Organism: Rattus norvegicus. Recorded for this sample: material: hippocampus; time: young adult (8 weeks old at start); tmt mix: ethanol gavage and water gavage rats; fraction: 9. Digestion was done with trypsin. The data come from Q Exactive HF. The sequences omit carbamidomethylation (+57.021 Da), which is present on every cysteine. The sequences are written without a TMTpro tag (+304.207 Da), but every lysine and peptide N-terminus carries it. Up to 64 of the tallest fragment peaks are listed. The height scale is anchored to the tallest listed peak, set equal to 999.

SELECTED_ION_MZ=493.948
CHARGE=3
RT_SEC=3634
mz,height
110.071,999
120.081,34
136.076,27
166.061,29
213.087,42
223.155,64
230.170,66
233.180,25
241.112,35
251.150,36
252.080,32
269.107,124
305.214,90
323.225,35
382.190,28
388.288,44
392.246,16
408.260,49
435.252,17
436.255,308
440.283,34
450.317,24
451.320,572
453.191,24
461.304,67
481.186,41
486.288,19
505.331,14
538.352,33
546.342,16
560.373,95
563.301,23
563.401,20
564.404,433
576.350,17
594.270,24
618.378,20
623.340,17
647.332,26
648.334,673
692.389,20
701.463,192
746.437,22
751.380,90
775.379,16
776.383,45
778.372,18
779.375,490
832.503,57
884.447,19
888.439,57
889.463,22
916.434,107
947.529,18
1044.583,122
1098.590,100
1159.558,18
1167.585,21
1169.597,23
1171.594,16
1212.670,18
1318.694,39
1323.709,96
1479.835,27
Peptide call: MPDMHIK
ID confidence: very high
Molecular formula: C53[13C]14H112N12[15N]4O16S2; Calculated monoisotopic mass: 1478.8235 Da; Matched intensity: 79%; Cleavages seen: 6 of 6; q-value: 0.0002; Organism: Rattus norvegicus; Order not fixed by the main ion series: none
Interpreted peaks: imm. H = 110.071 | PD internal = 213.087 | HI-CO internal = 223.155 | MH-CO internal = 241.112 | HI internal = 251.150 | MH internal = 269.107 | whole tag = 305.214 | MHI internal = 382.190 | a1 = 408.260 | b1 = 436.255 | y1 = 451.320 | PDMH internal = 481.186 | y2 = 564.404 | PDMHI internal = 594.270 | b3 = 648.334 | y3 = 701.463 | a4 = 751.380 | b4 = 779.375 | y4 = 832.503 | a5 = 888.439 | b5 = 916.434 | y5 = 947.529 | y6 = 1044.583 | precursor = 1479.835